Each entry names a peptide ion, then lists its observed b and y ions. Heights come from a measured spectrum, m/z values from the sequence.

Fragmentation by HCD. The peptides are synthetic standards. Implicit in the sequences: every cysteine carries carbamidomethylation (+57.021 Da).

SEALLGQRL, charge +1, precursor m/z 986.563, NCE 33
- peak 217.082 21 b2
- peak 288.119 100 b3
- peak 288.203 7 y2
- peak 401.203 68 b4
- peak 473.283 10 y4
- peak 514.287 20 b5
- peak 586.367 9 y5
- peak 770.488 80 y7
- peak 855.468 32 b8

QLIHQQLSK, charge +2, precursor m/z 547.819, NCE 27
- peak 147.113 50 y1
- peak 234.145 100 y2
- peak 242.150 85 b2
- peak 310.679 1 b5^2
- peak 347.229 25 y3
- peak 355.234 41 b3
- peak 370.706 92 y6^2
- peak 374.709 6 b6^2
- peak 427.248 60 y7^2
- peak 431.251 4 b7^2
- peak 474.767 6 b8^2
- peak 483.790 28 y8^2
- peak 492.293 15 b4
- peak 603.346 70 y5
- peak 620.352 14 b5
- peak 740.405 96 y6
- peak 748.410 8 b6
- peak 853.489 79 y7
- peak 861.494 14 b7
- peak 948.526 10 b8
- peak 966.573 6 y8

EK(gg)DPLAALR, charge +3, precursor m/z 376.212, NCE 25
- peak 175.119 11 y1
- peak 215.642 3 y4^2
- peak 288.203 10 y2
- peak 320.711 1 y6^2
- peak 359.240 30 y3
- peak 372.188 2 b2
- peak 430.277 100 y4
- peak 487.215 7 b3
- peak 543.361 4 y5
- peak 584.267 4 b4
- peak 640.414 2 y6
- peak 697.352 6 b5

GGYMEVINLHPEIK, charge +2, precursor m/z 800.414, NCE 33
- peak 147.113 16 y1
- peak 260.197 27 y2
- peak 278.114 67 b3
- peak 389.239 4 y3
- peak 409.154 10 b4
- peak 482.285 2 y8^2
- peak 486.292 100 y4
- peak 531.819 2 y9^2
- peak 538.197 15 b5
- peak 596.340 5 y10^2
- peak 623.351 22 y5
- peak 637.265 12 b6
- peak 661.860 5 y11^2
- peak 736.435 11 y6
- peak 750.349 3 b7
- peak 850.478 31 y7
- peak 963.562 45 y8
- peak 977.476 4 b9
- peak 1062.631 27 y9
- peak 1114.535 8 b10
- peak 1191.673 25 y10
- peak 1322.714 8 y11
- peak 1340.630 2 b12

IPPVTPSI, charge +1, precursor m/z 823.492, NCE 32
- peak 211.144 31 b2
- peak 308.197 7 b3
- peak 316.187 26 y3
- peak 407.265 14 b4
- peak 417.234 17 y4
- peak 508.313 30 b5
- peak 613.356 11 y6
- peak 692.398 10 b7
- peak 710.408 100 y7

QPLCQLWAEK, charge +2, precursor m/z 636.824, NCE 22
- peak 147.113 38 y1
- peak 226.119 3 b2
- peak 276.155 37 y2
- peak 339.203 17 b3
- peak 347.193 100 y3
- peak 467.726 42 y7^2
- peak 499.233 10 b4
- peak 524.268 61 y8^2
- peak 533.272 96 y4
- peak 572.795 16 y9^2
- peak 646.356 62 y5
- peak 740.376 2 b6
- peak 774.414 57 y6
- peak 926.455 2 b7
- peak 934.445 41 y7
- peak 997.492 1 b8
- peak 1047.529 20 y8
- peak 1126.535 4 b9
- peak 1144.582 2 y9

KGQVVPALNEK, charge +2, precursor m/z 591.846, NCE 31
- peak 147.113 26 y1
- peak 276.155 13 y2
- peak 390.198 14 y3
- peak 413.251 18 b4
- peak 512.319 39 b5
- peak 671.372 100 y6
- peak 680.409 10 b7
- peak 770.441 31 y7
- peak 793.493 20 b8
- peak 869.509 17 y8
- peak 907.536 12 b9
- peak 1036.579 13 b10
- peak 1054.589 33 y10

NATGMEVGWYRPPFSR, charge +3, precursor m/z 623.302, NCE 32
- peak 175.119 7 y1
- peak 186.087 22 b2
- peak 287.135 5 b3
- peak 461.748 3 y7^2
- peak 554.788 3 y8^2
- peak 583.299 25 y9^2
- peak 603.325 14 y5
- peak 632.833 27 y10^2
- peak 697.354 31 y11^2
- peak 762.874 17 y12^2
- peak 791.385 86 y13^2
- peak 841.909 100 y14^2
- peak 847.393 3 b15^2
- peak 877.428 6 y15^2

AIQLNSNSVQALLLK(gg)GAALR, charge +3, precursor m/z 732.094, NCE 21
- peak 175.119 4 y1
- peak 185.128 18 b2
- peak 288.203 3 y2
- peak 313.187 54 b3
- peak 359.240 8 y3
- peak 421.764 4 y7^2
- peak 426.271 20 b4
- peak 478.306 6 y8^2
- peak 487.299 20 y5
- peak 540.314 9 b5
- peak 570.367 3 y10^2
- peak 627.346 4 b6
- peak 727.446 3 y13^2
- peak 729.437 10 y6
- peak 784.468 13 y14^2
- peak 827.984 33 y15^2
- peak 854.491 6 b15^2
- peak 885.005 82 y16^2
- peak 941.547 100 y17^2
- peak 955.605 6 y8
- peak 1005.576 49 y18^2
- peak 1352.753 3 b13

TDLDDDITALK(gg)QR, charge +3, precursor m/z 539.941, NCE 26
- peak 175.119 14 y1
- peak 217.082 88 b2
- peak 273.161 5 y3^2
- peak 303.178 44 y2
- peak 329.703 21 y4^2
- peak 330.166 13 b3
- peak 365.222 22 y5^2
- peak 415.746 24 y6^2
- peak 445.193 17 b4
- peak 529.801 5 y8^2
- peak 545.315 90 y3
- peak 560.220 9 b5
- peak 587.315 13 y9^2
- peak 644.828 47 y10^2
- peak 658.399 80 y4
- peak 675.247 38 b6
- peak 701.370 94 y11^2
- peak 722.352 10 b12^2
- peak 729.437 84 y5
- peak 758.884 23 y12^2
- peak 788.331 18 b7
- peak 830.484 100 y6
- peak 889.379 10 b8
- peak 943.568 10 y7
- peak 960.416 9 b9
- peak 1058.595 7 y8